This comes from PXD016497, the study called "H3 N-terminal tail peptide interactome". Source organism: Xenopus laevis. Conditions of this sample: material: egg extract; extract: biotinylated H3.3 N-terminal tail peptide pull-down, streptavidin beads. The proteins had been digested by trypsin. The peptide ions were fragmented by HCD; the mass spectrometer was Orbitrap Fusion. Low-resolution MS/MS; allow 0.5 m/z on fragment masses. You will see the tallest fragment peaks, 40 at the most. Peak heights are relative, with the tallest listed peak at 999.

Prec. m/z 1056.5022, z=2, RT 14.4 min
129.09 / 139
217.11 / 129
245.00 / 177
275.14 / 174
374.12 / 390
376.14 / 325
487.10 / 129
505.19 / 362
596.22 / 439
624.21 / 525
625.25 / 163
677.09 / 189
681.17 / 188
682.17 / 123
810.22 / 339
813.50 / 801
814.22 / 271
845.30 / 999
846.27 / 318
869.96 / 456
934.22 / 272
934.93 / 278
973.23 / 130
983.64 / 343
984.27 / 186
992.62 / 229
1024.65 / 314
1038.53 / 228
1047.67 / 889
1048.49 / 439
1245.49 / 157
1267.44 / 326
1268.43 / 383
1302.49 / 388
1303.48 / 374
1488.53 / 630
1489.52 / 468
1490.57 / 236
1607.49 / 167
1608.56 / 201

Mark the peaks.
275.14 (y3 +GAK), 376.14 (y4 +T), 505.19 (y5 +E), 677.09 (y7 +GD), 845.30 (y9 +PA), 973.23 (y10 +K), 1245.49 (y14), 1302.49 (y15 +G), 1488.53 (y17 +GE), 813.50 (y18²⁺ +H), 869.96 (y19²⁺ +L), 934.93 (y20²⁺ +E), 245.00 (b2 +LM), 374.12 (b3 +E), 487.10 (b4 +L), 624.21 (b5 +H), 681.17 (b6 +G), 810.22 (b7 +E), 1267.44 (b13), 983.64 (b21²⁺), 129.09 (y1-H2O), 1608.56 (y18-NH3), 217.11 (a2), 596.22 (a5), 1047.67 (prec-H2O²⁺), 625.25 (b5 13C), 846.27 (y9 13C), 1303.48 (y15 13C), 1489.52 (y17 13C)

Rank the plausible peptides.
LMELHGEGGGTGKPAGDETGAK 0.99

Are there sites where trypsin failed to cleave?
Missed cleavages: none.

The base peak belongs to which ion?
The peak at m/z 845.30 is assigned to y9, which represents the last 9 residues (PAGDETGAK), charge 1+.

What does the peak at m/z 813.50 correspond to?
Identity of m/z 813.50: y18²⁺ - the last 18 residues (HGEGGGTGKPAGDETGAK), charge 2+.

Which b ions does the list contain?
b2, b3, b4, b5, b6, b7, b13 and b21.